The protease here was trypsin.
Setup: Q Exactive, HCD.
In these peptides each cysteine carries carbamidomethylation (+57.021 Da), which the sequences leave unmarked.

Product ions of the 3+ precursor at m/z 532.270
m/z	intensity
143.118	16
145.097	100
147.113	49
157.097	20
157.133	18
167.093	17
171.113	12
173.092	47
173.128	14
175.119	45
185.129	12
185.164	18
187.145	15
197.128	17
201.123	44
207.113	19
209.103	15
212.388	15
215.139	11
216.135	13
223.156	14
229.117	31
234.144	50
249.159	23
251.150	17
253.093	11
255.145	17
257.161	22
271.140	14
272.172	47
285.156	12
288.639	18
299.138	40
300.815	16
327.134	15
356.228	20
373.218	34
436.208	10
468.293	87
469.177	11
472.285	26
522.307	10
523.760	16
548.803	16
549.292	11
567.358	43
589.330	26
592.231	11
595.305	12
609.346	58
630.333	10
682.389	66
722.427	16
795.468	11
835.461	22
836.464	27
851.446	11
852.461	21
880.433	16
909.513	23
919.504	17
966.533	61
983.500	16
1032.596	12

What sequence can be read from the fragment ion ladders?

With m/z 532.270 and charge 3+, the precursor has a neutral mass of 1593.788 Da.

y ladder as read from the C-terminus, with water plus a proton (19.018) as the base:
y1 175.119: +156.101 = R
y2 272.172: +97.053 = P
y3 373.218: +101.046 = T
y4 472.285: +99.067 = V
y5 609.346: +137.061 = H
y6 722.427: +113.081 = L/I
y7 836.464: +114.037 = N
y8 983.500: +147.036 = M(+15.99)
The gap from the last y ion to the whole peptide (MH+) is 611.30, which corresponds to unidentified residues

Together the steps give [gap 611.30]M(+15.99)NLHVTPR, with each open stretch written as its mass. L = Leu or Ile.

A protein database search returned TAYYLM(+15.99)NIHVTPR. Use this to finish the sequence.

TAYYL accounts for the 611.30 gap (calc. 611.296).
Peptide mass: 1593.797 Da (calculated).

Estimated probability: 0.90
Explained peaks: a2 at 145.097, y5 at 609.346, y2 at 272.172, b2 at 173.092, y1 at 175.119, y3 at 373.218, y7 at 836.464, y4 at 472.285, y8-64 at 919.504, y2-17 at 255.145, y8 at 983.500, y9^2+ at 548.803, y6 at 722.427, y9-64 at 1032.596, y10^2+ at 630.333